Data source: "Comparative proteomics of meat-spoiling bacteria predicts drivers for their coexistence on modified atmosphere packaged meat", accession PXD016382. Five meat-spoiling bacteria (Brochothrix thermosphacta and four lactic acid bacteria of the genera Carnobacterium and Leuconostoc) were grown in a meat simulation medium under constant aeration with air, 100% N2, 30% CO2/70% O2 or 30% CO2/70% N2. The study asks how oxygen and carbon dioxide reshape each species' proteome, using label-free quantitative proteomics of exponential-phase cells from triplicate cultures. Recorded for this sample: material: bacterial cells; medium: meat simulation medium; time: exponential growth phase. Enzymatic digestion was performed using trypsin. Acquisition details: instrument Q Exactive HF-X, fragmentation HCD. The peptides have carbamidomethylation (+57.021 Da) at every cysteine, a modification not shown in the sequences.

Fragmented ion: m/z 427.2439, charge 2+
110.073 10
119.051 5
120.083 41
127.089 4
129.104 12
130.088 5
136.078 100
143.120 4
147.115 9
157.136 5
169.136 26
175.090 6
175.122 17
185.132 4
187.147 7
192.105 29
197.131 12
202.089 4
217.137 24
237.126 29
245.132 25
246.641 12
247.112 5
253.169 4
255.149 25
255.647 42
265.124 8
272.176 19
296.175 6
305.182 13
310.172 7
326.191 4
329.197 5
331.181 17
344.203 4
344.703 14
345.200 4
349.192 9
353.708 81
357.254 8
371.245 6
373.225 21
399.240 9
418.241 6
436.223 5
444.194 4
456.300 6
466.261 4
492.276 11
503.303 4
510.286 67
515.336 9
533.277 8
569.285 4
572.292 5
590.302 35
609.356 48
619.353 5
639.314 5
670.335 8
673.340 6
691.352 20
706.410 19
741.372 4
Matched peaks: imm H (110.073) | imm F (120.083) | int PV-CO (169.136) | y1 (175.122) | int PV (197.131) | a2 (217.137) | b2 (245.132) | y4-H2O^2 (246.641) | y2-NH3 (255.149) | y4^2 (255.647) | y2 (272.176) | y5-H2O^2 (296.175) | y5^2 (305.182) | b3-H2O (326.191) | b6-H2O^2 (331.181) | b3 (344.203) | y6-H2O^2 (344.703) | y6^2 (353.708) | y3 (373.225) | precursor-H2O^2 (418.241) | y4-H2O (492.276) | y4 (510.286) | y5 (609.356) | y6 (706.410)
First choice: FPVHTPR - 0.99
Modified residues: none; Elemental formula: C40H60N12O9; Calculated monoisotopic mass: 852.4606 Da; Cleavages seen: 6 of 6; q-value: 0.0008; Precursor neutral mass: 852.473 Da; Termini: one end was not made by the enzyme